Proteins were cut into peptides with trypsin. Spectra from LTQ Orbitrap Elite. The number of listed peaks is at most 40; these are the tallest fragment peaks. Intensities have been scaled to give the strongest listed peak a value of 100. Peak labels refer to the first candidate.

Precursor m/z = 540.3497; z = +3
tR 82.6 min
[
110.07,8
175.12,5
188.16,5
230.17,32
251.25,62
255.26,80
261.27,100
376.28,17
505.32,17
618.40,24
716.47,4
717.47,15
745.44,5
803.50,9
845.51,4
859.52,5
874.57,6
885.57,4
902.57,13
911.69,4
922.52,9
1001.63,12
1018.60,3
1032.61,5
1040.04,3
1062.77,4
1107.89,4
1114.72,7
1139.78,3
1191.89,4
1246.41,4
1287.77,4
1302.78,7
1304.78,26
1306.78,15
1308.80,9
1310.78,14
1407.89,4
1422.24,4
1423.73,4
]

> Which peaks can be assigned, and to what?
376.28 y1, 505.32 y2, 618.40 y3, 717.47 y4, 1032.61 y7, 716.47 b2, 803.50 b3, 902.57 b4, 1001.63 b5, 1114.72 b6, 885.57 y6-H2O, 230.17 cleaved tag

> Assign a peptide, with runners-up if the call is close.
(+229.16)-K(+229.16)ESVVIEK(+229.16)
Estimated confidence: 99%

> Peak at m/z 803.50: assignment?
It is b3 at m/z 803.50: the first 3 residues (KES), charge 1+.